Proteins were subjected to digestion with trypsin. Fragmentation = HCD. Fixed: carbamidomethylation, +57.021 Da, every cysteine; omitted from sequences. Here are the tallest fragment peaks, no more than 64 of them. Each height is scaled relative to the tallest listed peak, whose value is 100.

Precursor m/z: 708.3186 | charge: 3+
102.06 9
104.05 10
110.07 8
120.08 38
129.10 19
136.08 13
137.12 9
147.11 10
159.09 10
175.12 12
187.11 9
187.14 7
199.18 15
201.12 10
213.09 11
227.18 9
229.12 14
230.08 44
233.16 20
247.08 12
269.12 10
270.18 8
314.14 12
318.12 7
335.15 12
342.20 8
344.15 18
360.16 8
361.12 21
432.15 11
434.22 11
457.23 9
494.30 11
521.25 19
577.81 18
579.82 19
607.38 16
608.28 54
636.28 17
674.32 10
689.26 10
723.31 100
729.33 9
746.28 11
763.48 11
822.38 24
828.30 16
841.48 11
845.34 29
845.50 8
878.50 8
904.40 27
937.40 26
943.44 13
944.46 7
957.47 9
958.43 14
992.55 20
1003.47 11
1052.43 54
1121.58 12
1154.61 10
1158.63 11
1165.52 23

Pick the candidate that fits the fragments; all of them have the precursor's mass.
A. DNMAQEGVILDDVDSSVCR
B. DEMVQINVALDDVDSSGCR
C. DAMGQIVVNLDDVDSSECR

DNMAQEGVILDDVDSSVCR, listed as A. Count of matched b and y ions: 17 for A, 2 for B and 2 for C.

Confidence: firm
Ion assignments: [(102.06, "imm E"), (104.05, "imm M"), (175.12, "y1"), (187.11, "int SV"), (199.18, "int IL-CO"), (201.12, "int LD-CO"), (227.18, "int IL"), (229.12, "int LD"), (230.08, "b2"), (270.18, "int GVI"), (318.12, "y2-NH3"), (335.15, "y2"), (342.20, "int ILD"), (344.15, "int LDD"), (361.12, "b3"), (432.15, "b4"), (434.22, "y3"), (457.23, "int ILDD"), (521.25, "y4"), (608.28, "y5"), (689.26, "b6"), (723.31, "y6"), (746.28, "b7"), (822.38, "y7"), (845.34, "b8"), (937.40, "y8"), (958.43, "b9"), (1052.43, "y9"), (1165.52, "y10")]